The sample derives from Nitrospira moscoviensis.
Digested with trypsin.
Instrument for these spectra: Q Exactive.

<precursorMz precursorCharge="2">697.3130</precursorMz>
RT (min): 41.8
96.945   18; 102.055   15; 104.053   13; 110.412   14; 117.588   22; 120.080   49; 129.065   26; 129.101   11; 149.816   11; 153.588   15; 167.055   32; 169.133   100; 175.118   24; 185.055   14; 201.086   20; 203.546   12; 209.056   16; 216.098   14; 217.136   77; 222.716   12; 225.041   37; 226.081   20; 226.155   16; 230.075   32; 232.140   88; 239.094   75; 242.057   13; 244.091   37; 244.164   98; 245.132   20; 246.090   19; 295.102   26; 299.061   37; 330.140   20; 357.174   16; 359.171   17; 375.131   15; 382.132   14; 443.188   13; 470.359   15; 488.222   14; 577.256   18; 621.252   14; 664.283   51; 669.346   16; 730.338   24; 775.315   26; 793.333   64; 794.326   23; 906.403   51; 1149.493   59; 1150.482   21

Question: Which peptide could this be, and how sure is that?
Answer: LMNEIESETDGR (confidence 99%)

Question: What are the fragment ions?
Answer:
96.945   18 none; 102.055   15 E immonium; 104.053   13 M immonium; 110.412   14 none; 117.588   22 none; 120.080   49 none; 129.065   26 none; 129.101   11 none; 149.816   11 none; 153.588   15 none; 167.055   32 none; 169.133   100 none; 175.118   24 y1; 185.055   14 none; 201.086   20 none; 203.546   12 none; 209.056   16 none; 216.098   14 none; 217.136   77 a2; 222.716   12 none; 225.041   37 none; 226.081   20 none; 226.155   16 none; 230.075   32 none; 232.140   88 y2; 239.094   75 none; 242.057   13 none; 244.091   37 none; 244.164   98 none; 245.132   20 b2; 246.090   19 none; 295.102   26 none; 299.061   37 none; 330.140   20 y3-NH3; 357.174   16 NEI internal; 359.171   17 b3; 375.131   15 MNE internal; 382.132   14 none; 443.188   13 none; 470.359   15 none; 488.222   14 b4; 577.256   18 y5; 621.252   14 none; 664.283   51 y6; 669.346   16 none; 730.338   24 b6; 775.315   26 y7-H2O; 793.333   64 y7; 794.326   23 none; 906.403   51 y8; 1149.493   59 y10; 1150.482   21 none